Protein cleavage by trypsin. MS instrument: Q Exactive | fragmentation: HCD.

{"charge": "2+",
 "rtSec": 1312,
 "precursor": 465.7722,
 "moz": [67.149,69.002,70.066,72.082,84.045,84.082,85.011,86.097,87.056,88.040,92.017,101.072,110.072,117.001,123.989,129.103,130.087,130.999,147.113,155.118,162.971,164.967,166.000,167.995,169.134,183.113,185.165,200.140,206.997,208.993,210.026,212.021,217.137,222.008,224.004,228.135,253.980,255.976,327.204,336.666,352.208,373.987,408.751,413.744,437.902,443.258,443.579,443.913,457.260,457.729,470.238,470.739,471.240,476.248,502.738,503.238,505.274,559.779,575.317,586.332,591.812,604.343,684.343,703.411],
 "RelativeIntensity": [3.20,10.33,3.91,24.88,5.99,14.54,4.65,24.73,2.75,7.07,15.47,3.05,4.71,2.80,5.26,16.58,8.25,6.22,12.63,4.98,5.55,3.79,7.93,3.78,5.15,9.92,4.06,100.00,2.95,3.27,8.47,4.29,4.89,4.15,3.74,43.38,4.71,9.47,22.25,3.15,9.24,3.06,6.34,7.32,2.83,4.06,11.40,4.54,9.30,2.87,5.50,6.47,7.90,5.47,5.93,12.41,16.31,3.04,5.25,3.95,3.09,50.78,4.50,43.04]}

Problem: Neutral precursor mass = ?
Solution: Using (m/z − 1.00728) × 2, the mass is 929.530 Da.

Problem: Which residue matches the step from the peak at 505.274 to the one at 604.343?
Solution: Observed 99.069, residue mass 99.068, matched to valine (V).

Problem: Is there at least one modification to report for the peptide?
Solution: Yes. Reportable: deamidation on N7.

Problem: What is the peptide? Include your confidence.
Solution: NLVVSRN(deam)K 0.98

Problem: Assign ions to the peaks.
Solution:
147.113: y1
505.274: y4
604.343: y5
703.411: y6
352.208: y6++
408.751: y7++
228.135: b2
327.204: b3
129.103: y1-H2O
130.087: y1-NH3
586.332: y5-H2O
87.056: a1
200.140: a2
457.260: p-NH3++
72.082: immonium V
84.082: immonium K-NH3
86.097: immonium L/I